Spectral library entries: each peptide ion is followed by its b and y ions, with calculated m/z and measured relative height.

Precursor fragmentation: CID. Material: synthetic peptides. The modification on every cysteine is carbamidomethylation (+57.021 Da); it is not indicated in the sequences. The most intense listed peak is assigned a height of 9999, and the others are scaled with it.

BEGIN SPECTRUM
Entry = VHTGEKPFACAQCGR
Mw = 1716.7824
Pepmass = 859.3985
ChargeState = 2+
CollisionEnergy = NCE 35
             mass RelativeIntensity               ion
         1066.456              9999               y9+
          741.335              3755             y13++
         1194.551              2023              y10+
          809.864              1426             y14++
          652.341              1390               b6+
         1380.615              1385              y12+
          524.246              1099               b5+
         1481.662              1005              y13+
          822.335               809               y7+
          751.297               544               y6+
          338.182               445               b3+
          591.267               337               y5+
          967.500               294               b9+
          969.403               285               y8+
          690.811               275             y12++
          896.462               237               b8+
          597.779               216             y10++
         1323.593               202              y11+
         1127.530               199              b10+
         1326.626               188              b12+
         1198.567               158              b11+
          520.230               114               y4+
          392.171               105               y3+
         1543.678                70              b14+
          749.394                68               b7+
          395.204                62               b4+
         1486.657                54              b13+
          375.201                37              b7++
          772.343                34             b14++
          663.817                27             b12++
          485.205                23              y8++
          533.732                20              y9++
          662.300                18             y11++
          484.253                14              b9++
          448.735                11              b8++
END SPECTRUM

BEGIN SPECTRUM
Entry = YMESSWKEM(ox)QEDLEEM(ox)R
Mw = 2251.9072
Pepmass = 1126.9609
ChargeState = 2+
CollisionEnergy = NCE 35
             mass RelativeIntensity               ion
         1041.435              9999               b8+
         1341.530              8617              y10+
         1560.598              8349              b12+
          693.324              6869               y5+
          808.351              4213               y6+
         1469.625              4174              y11+
          979.909              3933             y15++
          580.240              3281               y4+
         1212.487              3259               y9+
          912.392              3230               b7+
          915.388              2903             y14++
          723.289              2900             b11++
         1039.905              2805             b16++
         1065.452              2712               y8+
          937.393              1859               y7+
          451.197              1483               y3+
         1445.571              1482              b11+
          837.345              1350             b13++
         1188.470              1305               b9+
          780.803              1143             b12++
         1802.725              1114              b14+
          901.866               839             b14++
          828.356               833             y12++
         1045.429               831             y16++
          511.186               803               b4+
          598.218               801               b5+
         1655.704               799              y12+
          521.221               768              b8++
         1316.529               754              b10+
          784.297               574               b6+
          658.768               513             b10++
         1673.682               428              b13+
END SPECTRUM

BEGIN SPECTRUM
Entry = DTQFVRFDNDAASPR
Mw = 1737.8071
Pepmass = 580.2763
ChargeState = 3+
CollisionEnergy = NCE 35
             mass RelativeIntensity               ion
          501.278              9999               y5+
          697.844              6796             y12++
          430.241              5829               y4+
          624.310              4226             y11++
          761.873              4069             y13++
          619.775              3554             b10++
          655.294              3010             b11++
          562.262              2968              b9++
          359.204              2666               y3+
          492.209              2165               b4+
          496.725              1930              y9++
          616.305              1600               y6+
          690.813              1587             b12++
          730.348              1434               y7+
          505.241              1423              b8++
          747.378              1346               b6+
          591.277              1147               b5+
          345.140               865               b3+
          574.776               757             y10++
          217.082               709               b2+
          734.329               629             b13++
          175.119               507               y1+
          894.447               498               b7+
          423.191               496              y8++
          272.172               463               y2+
          365.678               423              y7++
          845.375               386               y8+
          374.193               371              b6++
          812.397               365             y14++
          992.443               324               y9+
         1009.474               274               b8+
          251.143               158              y5++
         1123.517                60               b9+
         1238.544                26              b10+
         1380.618                 6              b12+
END SPECTRUM

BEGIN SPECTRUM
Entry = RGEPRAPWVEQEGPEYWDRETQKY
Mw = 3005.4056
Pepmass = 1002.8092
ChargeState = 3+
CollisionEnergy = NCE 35
             mass RelativeIntensity               ion
         1332.628              9999             y21++
         1092.001              8710             b18++
          824.426              4675               y6+
          718.357              3610             b12++
          859.916              2627             b15++
          589.807              2057             b10++
         1571.713              1764              y12+
          343.172              1546               b3+
         1288.596              1267               y9+
         1425.660               895             y23++
          941.448               855             b16++
          653.836               760             b11++
          939.453               619               y7+
          746.868               517             b13++
          786.360               503             y12++
         1170.532               454             y18++
         1034.487               445             b17++
         1206.051               426             y19++
         1514.691               418              y11+
         1125.532               404               y8+
          644.801               359              y9++
          525.286               344              b9++
          979.432               341             y15++
         1178.607               340              b10+
         1828.814               313              y14+
          709.323               297             y10++
          795.395               288             b14++
         1306.665               279              b11+
         1234.573               262             b20++
         1417.638               237              y10+
         1170.051               226             b19++
         1349.126               220             b22++
          950.495               211               b8+
          596.326               207               b5+
          668.325               201               y5+
         1397.149               196             y22++
          539.282               168               y4+
          298.667               166              b5++
          475.751               160              b8++
         1285.096               153             b21++
          667.363               152               b6+
          914.910               130             y14++
         1049.564               121               b9+
         1700.755               113              y13+
          563.270               107              y8++
          764.416               104               b7+
          440.225                99               b4+
         1284.101                98             y20++
         1028.966                98             y16++
         1435.708                86              b12+
          310.176                76               y2+
          412.717                73              y6++
         1957.856                66              y15+
          334.185                59              b6++
          470.230                54              y7++
          438.235                43               y3+
         1492.729                40              b13+
          334.666                34              y5++
         1413.173                32             b23++
         1718.824                23              b15+
         1589.782                 5              b14+
END SPECTRUM

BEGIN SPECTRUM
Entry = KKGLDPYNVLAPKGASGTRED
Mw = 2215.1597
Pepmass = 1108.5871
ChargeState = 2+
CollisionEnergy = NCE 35
             mass RelativeIntensity               ion
         1674.845              9999              y16+
          542.330              4438               b5+
         1017.496              4318              y10+
         1199.678              2719              b11+
         1042.068              1854             b20++
         1088.533              1697              y11+
          837.926              1593             y16++
         1201.617              1385              y12+
         1044.540              1369             y20++
          980.492              1039             y19++
          792.348               964               y8+
         1128.641               787              b10+
         1015.557               679               b9+
         1300.686               540              y13+
         1414.729               440              y14+
         1424.826               387              b13+
          977.547               370             b19++
         1959.977               307              y19+
          916.489               253               b8+
         1789.871               235              y17+
         1552.885               221              b15+
          802.446               197               b7+
          664.290               187               y6+
          895.439               174             y17++
          427.303               157               b4+
          920.443               129               y9+
          577.258               123               y5+
          735.327               123               y7+
         1639.917               106              b16+
          951.981                99             y18++
         1577.792                97              y15+
         1481.848                93              b14+
          899.497                91             b18++
          707.868                73             y14++
         1296.731                72              b12+
          789.400                58             y15++
         1696.938                56              b17+
          520.236                42               y4+
          639.382                36               b6+
         1902.956                34              y18+
          820.462                29             b16++
          601.312                28             y12++
          741.427                21             b14++
          600.343                19             b11++
         1797.986                18              b18+
          509.252                16             y10++
          419.188                15               y3+
          650.846                10             y13++
END SPECTRUM

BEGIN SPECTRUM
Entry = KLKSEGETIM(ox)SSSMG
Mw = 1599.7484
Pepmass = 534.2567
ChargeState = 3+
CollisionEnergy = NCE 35
             mass RelativeIntensity               ion
          763.365              9999             b14++
          697.845              9120             b13++
          654.329              2732             b12++
          457.313              2179               b4+
          736.834              1888             y14++
          493.779              1719              b9++
          567.297              1326             b10++
          610.813               810             b11++
          680.292               760             y13++
          586.356               668               b5+
          207.080               635               y2+
          468.176               602               y5+
          615.211               555               y6+
          728.295               517               y7+
          643.377               441               b6+
          386.714               413              b7++
          294.112               400               y3+
          242.186               180               b2+
          381.144               176               y4+
          229.160               150              b4++
          829.343               132               y8+
         1015.407               129              y10+
          370.281               115               b3+
          772.420                85               b7+
          322.192                76              b6++
         1144.450                45              y11+
          873.468                27               b8+
          958.386                25               y9+
          986.552                 6               b9+
         1133.587                 4              b10+
END SPECTRUM

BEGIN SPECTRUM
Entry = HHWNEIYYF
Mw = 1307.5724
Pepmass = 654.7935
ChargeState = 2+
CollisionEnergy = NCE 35
             mass RelativeIntensity               ion
          572.254              9999              b8++
          980.437              6606               b7+
          490.722              4375              b7++
          817.374              3291               b6+
          329.150              3137               y2+
          492.213              1199               y3+
         1143.501               691               b8+
          704.290               500               b5+
          275.125               346               b2+
          409.191               329              b6++
          605.297               249               y4+
          575.247               231               b4+
         1034.462               167               y7+
          461.204               138               b3+
          734.340                92               y5+
          848.383                59               y6+
          288.127                12              b4++
END SPECTRUM

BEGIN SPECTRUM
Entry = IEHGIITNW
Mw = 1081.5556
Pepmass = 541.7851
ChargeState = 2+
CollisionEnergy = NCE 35
             mass RelativeIntensity               ion
          533.272              9999               y4+
          663.382              6308               b6+
          878.473              5556               b8+
          420.188              3051               y3+
          205.097              2413               y1+
          319.140              2291               y2+
          550.298              2174               b5+
          764.430              1874               b7+
          439.740               579              b8++
          437.214               317               b4+
          380.193               298               b3+
          243.134               210               b2+
          703.377               180               y6+
          840.436               166               y7+
          646.356               119               y5+
          485.243                81              y8++
          382.719                41              b7++
          332.195                32              b6++
          969.479                21               y8+
          219.111                10              b4++
END SPECTRUM

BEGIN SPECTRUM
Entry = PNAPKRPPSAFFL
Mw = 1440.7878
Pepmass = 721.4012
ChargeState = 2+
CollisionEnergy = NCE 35
             mass RelativeIntensity               ion
          655.854              9999             b12++
         1159.662              5995              y10+
          664.389              4658               b6+
          778.413              3806               y7+
          672.875              2666             y12++
          582.320              2429             b11++
          283.140              1595               b3+
          615.853              1586             y11++
          580.335              1528             y10++
          934.515              1285               y8+
         1230.699              1186              y11+
         1163.632              1037              b11+
         1016.564               793              b10+
          212.103               658               b2+
          508.288               633               b5+
          508.785               633             b10++
          279.170               528               y2+
          681.361               302               y6+
         1062.609               263               y9+
         1344.742               160              y12+
          945.526               156               b9+
          584.308               145               y5+
          531.808               144              y9++
          473.267               136              b9++
          858.494               107               b8+
          761.442                89               b7+
         1310.700                74              b12+
          426.239                65               y3+
          380.193                55               b4+
          497.276                33               y4+
          381.224                23              b7++
          429.751                19              b8++
END SPECTRUM

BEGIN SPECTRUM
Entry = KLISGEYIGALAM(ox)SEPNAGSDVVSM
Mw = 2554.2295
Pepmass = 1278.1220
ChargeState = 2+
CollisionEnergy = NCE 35
             mass RelativeIntensity               ion
          976.440              9999              y10+
         1145.656              6782              b11+
          904.514              5952               b8+
         1216.694              4682              b12+
         1160.080              3903             b23++
         1032.572              3579              b10+
         1110.546              2268             b22++
          791.430              1828               b7+
         1203.597              1673             b24++
         1192.515              1345              y12+
         1061.012              1121             b21++
          961.535              1017               b9+
         1105.483               871              y11+
          628.366               774               b6+
          765.345               464               y8+
          550.254               443               y5+
          694.308               347               y7+
         1003.499               340             b20++
          931.472               335             b18++
          499.324               160               b5+
          442.302               155               b4+
          790.405               154             b15++
          879.388               153               y9+
          435.227               134               y4+
          637.286               102               y6+
          682.368                90             b13++
          608.850                53             b12++
          355.270                23               b3+
END SPECTRUM

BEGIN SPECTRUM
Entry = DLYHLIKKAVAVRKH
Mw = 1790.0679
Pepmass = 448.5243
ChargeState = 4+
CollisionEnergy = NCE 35
             mass RelativeIntensity               ion
          467.305              9999            y12+++
          631.925              5170             y11++
          156.077              3083               y1+
          229.118              1966               b2+
          421.619              1919            y11+++
          506.303              1743              b8++
          575.383              1614             y10++
          518.841              1517              y9++
          390.746              1200              y7++
          559.354              1114            y14+++
          591.356              1069             b10++
          755.409              1040               b6+
          383.924               956            y10+++
          346.229               938             y9+++
          610.378               873               y5+
          303.531               872             y8+++
          642.325               704               b5+
          541.821               680              b9++
          503.308               519            b13+++
          780.484               513               y7+
          284.172               511               y2+
          709.447               498               y6+
          355.227               405              y6++
          529.241               396               b4+
          539.341               321               y4+
          700.454               310             y12++
          305.693               270              y5++
          883.504               267               b7+
          754.459               252             b13++
          442.255               201              b7++
          394.573               145            b10+++
          418.252               141            b11+++
          378.208               134              b6++
          908.579                93               y8+
          321.666                63              b5++
          270.174                61              y4++
          295.173                56             b7+++
          676.408                52             b12++
          260.833                34             y7+++
          237.154                27             y6+++
          451.275                25            b12+++
          337.871                20             b8+++
          180.452                18             y4+++
          818.506                16             b14++
         1036.674                10               y9+
          204.131                10             y5+++
          265.124                 8              b4++
         1011.599                 4               b8+
         1082.636                 3               b9+
END SPECTRUM

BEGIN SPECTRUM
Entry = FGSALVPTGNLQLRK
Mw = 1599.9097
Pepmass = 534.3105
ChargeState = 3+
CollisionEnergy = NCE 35
             mass RelativeIntensity               ion
          619.883              9999             y11++
          698.917              9335             y13++
          513.806              7236              y9++
          563.341              6078             y10++
          655.401              4016             y12++
          727.428              3889             y14++
          476.250              1236               b5+
          205.097              1003               b2+
          575.319               926               b6+
          292.129               856               b3+
          363.166               602               b4+
          672.372               375               b7+
          544.357               157               y4+
          329.224               137              y5++
          414.756               135              y7++
         1026.605               125               y9+
          465.280               123              y8++
          657.441               120               y5+
          386.245               109              y6++
          416.298                91               y3+
          773.419                82               b8+
          303.214                54               y2+
          944.484                26              b10+
          828.505                19               y7+
          830.441                17               b9+
          771.484                15               y6+
          929.553                14               y8+
          152.111                 4              y2++
END SPECTRUM

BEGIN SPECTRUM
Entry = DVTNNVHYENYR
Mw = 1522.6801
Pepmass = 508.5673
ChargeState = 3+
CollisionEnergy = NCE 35
             mass RelativeIntensity               ion
          655.300              9999             y10++
          604.776               801              y9++
          215.103               768               b2+
          490.733               231              y7++
          441.199               207              y6++
          547.754               188              y8++
          316.150                89               b3+
          744.331                63               y5+
          544.236                39               b5+
          452.225                37               y3+
          372.669                36              y5++
          581.268                32               y4+
          643.305                28               b6+
          430.193                21               b4+
          881.390                18               y6+
          704.834                13             y11++
          338.182                11               y2+
          536.738                11              b9++
          390.685                 8              b7++
          780.363                 5               b7+
          175.119                 5               y1+
          980.458                 4               y7+
          675.291                 2             b11++
          226.616                 1              y3++
         1094.501                 1               y8+
          291.138                 1              y4++
          943.427                 1               b8+
END SPECTRUM

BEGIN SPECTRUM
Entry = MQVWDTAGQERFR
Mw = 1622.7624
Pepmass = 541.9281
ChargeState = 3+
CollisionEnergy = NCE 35
             mass RelativeIntensity               ion
          682.839              9999             y11++
          633.305              2496             y10++
          260.106              1366               b2+
          746.868              1312             y12++
          482.752               971              y8++
          359.175               617               b3+
          660.281               100               b5+
          396.709                78              y6++
          432.228                75              y7++
          478.288                49               y3+
          239.648                31              y3++
          545.254                21               b4+
          725.333                21             b12++
          761.329                20               b6+
          368.198                18              y5++
          322.187                13               y2+
          175.119                13               y1+
          607.331                13               y4+
          304.169                10              y4++
          832.366                 9               b7+
          651.798                 8             b11++
          735.390                 6               y5+
          964.496                 4               y8+
          889.387                 3               b8+
         1146.488                 3              b10+
          792.411                 2               y6+
         1017.446                 1               b9+
          863.448                 1               y7+
          540.265                 1              y9++
          161.597                 1              y2++
END SPECTRUM